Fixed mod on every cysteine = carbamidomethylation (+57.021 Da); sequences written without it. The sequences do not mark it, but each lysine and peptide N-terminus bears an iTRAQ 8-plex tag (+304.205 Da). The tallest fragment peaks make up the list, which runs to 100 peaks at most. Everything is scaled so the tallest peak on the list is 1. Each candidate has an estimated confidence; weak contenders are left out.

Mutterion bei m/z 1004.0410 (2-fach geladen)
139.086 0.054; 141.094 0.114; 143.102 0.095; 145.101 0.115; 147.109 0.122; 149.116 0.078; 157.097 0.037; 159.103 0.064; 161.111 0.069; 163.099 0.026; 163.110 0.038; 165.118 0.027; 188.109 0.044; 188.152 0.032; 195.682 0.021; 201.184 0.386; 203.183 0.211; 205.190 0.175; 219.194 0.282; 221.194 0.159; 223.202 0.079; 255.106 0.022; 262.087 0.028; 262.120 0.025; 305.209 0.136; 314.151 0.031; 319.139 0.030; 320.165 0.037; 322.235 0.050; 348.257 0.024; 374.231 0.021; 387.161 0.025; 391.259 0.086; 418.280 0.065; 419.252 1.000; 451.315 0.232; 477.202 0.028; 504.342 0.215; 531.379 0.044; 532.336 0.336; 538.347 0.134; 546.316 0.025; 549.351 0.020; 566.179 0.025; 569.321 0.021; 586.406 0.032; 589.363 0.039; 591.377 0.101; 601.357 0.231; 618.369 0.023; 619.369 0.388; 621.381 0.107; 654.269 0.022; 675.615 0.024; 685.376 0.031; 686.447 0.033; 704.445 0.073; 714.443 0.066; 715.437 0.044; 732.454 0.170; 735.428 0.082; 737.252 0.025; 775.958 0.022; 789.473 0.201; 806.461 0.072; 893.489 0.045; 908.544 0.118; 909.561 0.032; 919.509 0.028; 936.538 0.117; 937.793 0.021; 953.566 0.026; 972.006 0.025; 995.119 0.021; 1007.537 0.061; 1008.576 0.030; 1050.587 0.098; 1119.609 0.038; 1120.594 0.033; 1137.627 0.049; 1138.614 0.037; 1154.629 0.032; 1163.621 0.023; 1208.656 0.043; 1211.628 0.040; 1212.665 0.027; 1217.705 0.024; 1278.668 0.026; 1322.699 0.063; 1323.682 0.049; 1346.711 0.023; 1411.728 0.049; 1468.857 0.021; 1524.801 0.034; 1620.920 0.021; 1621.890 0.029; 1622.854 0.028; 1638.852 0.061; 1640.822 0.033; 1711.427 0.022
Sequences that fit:
1. NLSLGFNSANM[+15.9949]SK: 99%
PTMs: oxidation on M11
Chemical formula: C72[13C]14H143N23[15N]2O27S
Precursor mass error: -2.1 ppm
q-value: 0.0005
Measured neutral mass: 2006.067 Da
Order not fixed by the main ion series: none
Ions assigned: y1 (451.32); y2 (538.35); y3 (685.38); b1 (419.25); b2 (532.34); b3 (619.37); b4 (732.45); b5 (789.47); b6 (936.54); b7 (1050.59); b8 (1137.63); b9 (1208.66); b10 (1322.70); y3-CH4SO (621.38); y4-CH4SO (735.43); y5-CH4SO (806.46); y6-CH4SO (893.49); y7-CH4SO (1007.54); y9-CH4SO (1211.63); b3-H2O (601.36); b4-H2O (714.44); b4-NH3 (715.44); b6-NH3 (919.51); b8-H2O (1119.61); b8-NH3 (1120.59); a1 (391.26); a2 (504.34); a3 (591.38); a6 (908.54); internal-GFN (319.14); internal-NSAN (387.16); intact tag (305.21)

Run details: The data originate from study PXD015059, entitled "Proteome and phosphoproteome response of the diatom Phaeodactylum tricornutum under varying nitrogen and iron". Sample species: Phaeodactylum tricornutum. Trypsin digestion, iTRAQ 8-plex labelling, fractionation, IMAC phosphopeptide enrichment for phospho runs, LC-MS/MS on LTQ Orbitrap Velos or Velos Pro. Recorded for this sample: material: cells. Digestion of the proteins employed trypsin. The spectra were recorded on LTQ Orbitrap Velos.